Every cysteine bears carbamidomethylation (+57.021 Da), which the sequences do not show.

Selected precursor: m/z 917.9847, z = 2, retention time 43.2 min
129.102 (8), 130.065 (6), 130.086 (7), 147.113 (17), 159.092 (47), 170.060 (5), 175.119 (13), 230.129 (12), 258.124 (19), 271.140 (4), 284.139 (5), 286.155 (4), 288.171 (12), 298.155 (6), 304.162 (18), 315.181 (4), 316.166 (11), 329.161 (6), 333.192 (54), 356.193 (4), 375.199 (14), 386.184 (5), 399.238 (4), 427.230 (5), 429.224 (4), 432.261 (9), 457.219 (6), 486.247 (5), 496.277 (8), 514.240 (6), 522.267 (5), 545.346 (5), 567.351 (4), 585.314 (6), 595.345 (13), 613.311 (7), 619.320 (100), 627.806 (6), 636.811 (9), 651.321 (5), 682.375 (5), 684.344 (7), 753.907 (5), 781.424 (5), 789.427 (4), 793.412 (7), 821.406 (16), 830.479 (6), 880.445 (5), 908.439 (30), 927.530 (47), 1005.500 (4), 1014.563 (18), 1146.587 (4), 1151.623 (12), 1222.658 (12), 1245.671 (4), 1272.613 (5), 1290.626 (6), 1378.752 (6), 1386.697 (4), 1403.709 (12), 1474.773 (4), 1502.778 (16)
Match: WAAGAGVAHSPPSTLVWK (prob. 0.99)
Modifications: none
Formula: C86H127N23O22
Theoretical neutral mass: 1833.9526 Da
Mass error: +1.2 ppm
Share of listed intensity explained: 69%
Taxon: Homo sapiens
Peak identities: y1-H2O (129.102), y1-NH3 (130.086), y1 (147.113), imm W (159.092), a2 (230.129), b2 (258.124), internal AAGA (271.140), internal VW (286.155), y2-H2O (315.181), y2-NH3 (316.166), b3 (329.161), y2 (333.192), b4 (386.184), internal LVW (399.238), a5 (429.224), y3 (432.261), b5 (457.219), a6 (486.247), internal PPSTL (496.277), b6 (514.240), y4 (545.346), a7 (585.314), internal PPSTLV (595.345), b7 (613.311), b14-H2O(2+) (636.811), b8 (684.344), y15(2+) (753.907), y16(2+) (789.427), a9 (793.412), b9 (821.406), y7 (830.479), a10 (880.445), b10 (908.439), y8 (927.530), b11 (1005.500), y9 (1014.563), y10 (1151.623), y11 (1222.658), b14-H2O (1272.613), b14 (1290.626), y13 (1378.752), b15 (1403.709), a16 (1474.773), b16 (1502.778)

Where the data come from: The material is from Homo sapiens. Experimental condition: clinical group: histologically normal; time: adult; material: monocytes; extract: basic reversed-phase peptide fractionation; method: basic reversed-phase fractionation, LTQ Orbitrap Elite; fraction: 02. Fragmentation mode: HCD.